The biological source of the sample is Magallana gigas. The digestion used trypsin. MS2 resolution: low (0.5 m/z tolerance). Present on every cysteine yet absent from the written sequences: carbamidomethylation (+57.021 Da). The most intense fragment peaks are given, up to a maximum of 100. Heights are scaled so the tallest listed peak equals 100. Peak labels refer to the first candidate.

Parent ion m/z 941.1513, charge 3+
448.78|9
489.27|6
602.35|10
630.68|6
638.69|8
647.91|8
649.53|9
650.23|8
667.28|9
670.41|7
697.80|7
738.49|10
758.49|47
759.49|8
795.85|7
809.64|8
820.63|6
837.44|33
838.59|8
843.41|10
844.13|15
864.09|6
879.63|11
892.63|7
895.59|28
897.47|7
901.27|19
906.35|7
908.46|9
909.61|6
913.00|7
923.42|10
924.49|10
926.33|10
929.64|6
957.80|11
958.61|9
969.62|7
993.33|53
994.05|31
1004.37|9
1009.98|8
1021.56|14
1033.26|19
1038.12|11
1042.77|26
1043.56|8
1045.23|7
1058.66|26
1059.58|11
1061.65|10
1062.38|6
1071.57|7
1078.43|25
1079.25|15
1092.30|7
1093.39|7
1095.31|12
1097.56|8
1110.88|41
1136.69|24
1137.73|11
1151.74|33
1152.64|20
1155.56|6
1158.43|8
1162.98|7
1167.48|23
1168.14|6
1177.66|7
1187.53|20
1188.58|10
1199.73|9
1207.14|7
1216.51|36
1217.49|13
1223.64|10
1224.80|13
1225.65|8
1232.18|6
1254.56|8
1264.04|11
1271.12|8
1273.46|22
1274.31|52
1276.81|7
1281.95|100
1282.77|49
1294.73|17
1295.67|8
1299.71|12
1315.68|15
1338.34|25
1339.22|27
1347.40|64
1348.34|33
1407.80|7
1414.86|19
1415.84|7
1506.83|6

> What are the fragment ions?
ion	m/z
b23^2+	1281.95
y24^2+	1347.40
y18^2+	993.33
y7	758.49
b20^2+	1110.88
y22^2+	1216.51
b7	837.44
y21^2+	1151.74
y8	895.59
y19^2+	1042.77
y9	1058.66
b24^2+ or y24-H2O^2+	1338.34
y20^2+	1078.43
b10	1136.69
b21^2+	1167.48
y12	1414.86
y16^2+	901.27
b12	1294.73
y11	1315.68
b9	1021.56
y9 isotope	1059.58
b10 isotope	1137.73
y17^2+	957.80
b11	1223.64
y5	602.35
b6	738.49
b8	908.46
b5	667.28
b7 isotope	838.59
b12 isotope	1295.67
b12^2+	647.91
y7 isotope	759.49
b13	1407.80
y12 isotope	1415.84
b8 isotope	909.61
b14	1506.83
y4	489.27

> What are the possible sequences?
1. KFDEFAVALDSAIVQEYHGVLNDLK (0.99)

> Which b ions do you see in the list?
b5, b6, b7, b8, b9, b10, b11, b12, b13, b14, b20, b21 and b23.